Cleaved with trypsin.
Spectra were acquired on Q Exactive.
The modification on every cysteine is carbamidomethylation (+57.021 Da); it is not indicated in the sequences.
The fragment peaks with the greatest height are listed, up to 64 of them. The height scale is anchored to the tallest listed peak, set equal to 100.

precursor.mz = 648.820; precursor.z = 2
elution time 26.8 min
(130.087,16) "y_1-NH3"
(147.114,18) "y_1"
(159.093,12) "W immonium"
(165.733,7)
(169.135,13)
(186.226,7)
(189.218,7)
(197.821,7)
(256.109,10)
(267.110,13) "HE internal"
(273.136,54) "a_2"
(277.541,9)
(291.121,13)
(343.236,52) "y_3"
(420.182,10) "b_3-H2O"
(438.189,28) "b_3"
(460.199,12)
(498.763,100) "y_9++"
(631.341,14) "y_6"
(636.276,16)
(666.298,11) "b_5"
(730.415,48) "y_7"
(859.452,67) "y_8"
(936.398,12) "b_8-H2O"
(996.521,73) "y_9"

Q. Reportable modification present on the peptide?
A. No modifications to list.

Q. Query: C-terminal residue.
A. Lysine, K.

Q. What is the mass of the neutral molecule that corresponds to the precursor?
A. Using (m/z − 1.00728) × 2, the mass is 1295.625 Da.

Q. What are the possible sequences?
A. NWHEVNSSPVK (high)

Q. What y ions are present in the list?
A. y1, y3, y6, y7, y8 and y9.

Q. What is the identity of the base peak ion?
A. The signal at m/z 498.763 corresponds to y_9++, namely the last 9 residues (HEVNSSPVK), charge 2+.

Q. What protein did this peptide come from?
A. Myomesin 2 (Myom2, Q14BI5), residues 756 to 766.

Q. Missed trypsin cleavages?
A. It has none.